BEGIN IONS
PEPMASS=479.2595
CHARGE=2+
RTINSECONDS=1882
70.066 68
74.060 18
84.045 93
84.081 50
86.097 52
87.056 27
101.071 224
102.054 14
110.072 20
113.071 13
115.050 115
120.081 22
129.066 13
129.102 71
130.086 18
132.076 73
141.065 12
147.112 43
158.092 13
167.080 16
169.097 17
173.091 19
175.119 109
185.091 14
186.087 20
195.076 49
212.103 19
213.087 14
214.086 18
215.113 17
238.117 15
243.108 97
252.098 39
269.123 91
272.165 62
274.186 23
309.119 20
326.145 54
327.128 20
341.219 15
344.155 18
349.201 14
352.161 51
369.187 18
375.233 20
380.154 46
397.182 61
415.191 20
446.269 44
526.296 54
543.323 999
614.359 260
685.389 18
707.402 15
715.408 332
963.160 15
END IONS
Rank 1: GGQTAPASIR, 99%
Modifications: none
Molecular formula: C39H68N14O14
Theoretical neutral mass: 956.5039 Da
Error: +0.5 ppm
Share of listed intensity explained: 77%
Bond coverage: 7 of 9
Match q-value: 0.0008
Peptide ends: one end was not made by the enzyme
Fragment ions: y1 = 175.119, y3 = 375.233, y4 = 446.269, y5 = 543.323, y5^2 = 272.165, y6 = 614.359, y7 = 715.408, b2 = 115.050, b3 = 243.108, b4 = 344.155, b5 = 415.191, y1-17 = 158.092, y5-17 = 526.296, y7-18^2 = 349.201, b4-18 = 326.145, b4-17 = 327.128, b5-18 = 397.182, a2 = 87.056, a3 = 215.113, int(AP) = 169.097, int(TA) = 173.091, int(GQ) = 186.087, imm(P) = 70.066, imm(T) = 74.060, imm(Q-17) = 84.045, imm(L/I) = 86.097, imm(Q) = 101.071

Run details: The digestion used trypsin. Acquisition instrument: Q Exactive Plus.